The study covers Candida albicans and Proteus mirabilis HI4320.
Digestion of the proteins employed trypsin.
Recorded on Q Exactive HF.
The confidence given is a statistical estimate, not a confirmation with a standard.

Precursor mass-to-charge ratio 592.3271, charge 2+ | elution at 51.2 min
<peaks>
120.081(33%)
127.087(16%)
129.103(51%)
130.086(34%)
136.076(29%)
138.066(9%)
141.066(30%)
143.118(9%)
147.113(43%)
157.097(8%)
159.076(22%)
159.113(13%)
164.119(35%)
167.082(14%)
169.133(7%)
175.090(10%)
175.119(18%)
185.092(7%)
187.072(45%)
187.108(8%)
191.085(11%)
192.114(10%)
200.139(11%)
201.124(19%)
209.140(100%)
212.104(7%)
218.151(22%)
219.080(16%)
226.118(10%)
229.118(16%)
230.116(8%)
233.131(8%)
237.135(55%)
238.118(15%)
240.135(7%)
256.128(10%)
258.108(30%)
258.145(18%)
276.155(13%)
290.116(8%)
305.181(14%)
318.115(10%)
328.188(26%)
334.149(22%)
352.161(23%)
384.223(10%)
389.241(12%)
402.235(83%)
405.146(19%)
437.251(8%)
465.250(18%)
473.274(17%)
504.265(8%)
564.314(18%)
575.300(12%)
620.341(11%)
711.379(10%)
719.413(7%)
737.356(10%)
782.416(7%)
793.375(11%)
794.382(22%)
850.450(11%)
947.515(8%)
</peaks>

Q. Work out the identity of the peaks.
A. 120.081 -> F immonium; 129.103 -> y1-H2O; 130.086 -> y1-NH3; 141.066 -> internal-SA-H2O; 147.113 -> y1; 157.097 -> internal-PS-CO; 159.076 -> internal-SA; 167.082 -> internal-PS-H2O; 185.092 -> internal-PS; 200.139 -> y2-H2O; 201.124 -> y2-NH3; 209.140 -> a2; 218.151 -> y2; 229.118 -> internal-DI; 237.135 -> b2; 238.118 -> internal-APS-H2O; 256.128 -> internal-APS; 305.181 -> y3; 328.188 -> internal-VDI; 334.149 -> b3-H2O; 352.161 -> b3; 384.223 -> y4-H2O; 402.235 -> y4; 437.251 -> a4; 465.250 -> b4; 473.274 -> y5; 564.314 -> b5; 620.341 -> y6; 711.379 -> b6; 719.413 -> y7; 782.416 -> b7; 947.515 -> y9

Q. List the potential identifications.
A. HVDIVFAPSAK
Probability correct: 99%
Not ruled out: none close

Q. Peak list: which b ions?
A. b2, b3, b4, b5, b6 and b7.

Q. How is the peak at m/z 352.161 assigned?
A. Peak m/z 352.161 -> b3: the first 3 residues (HVD), charge 1+.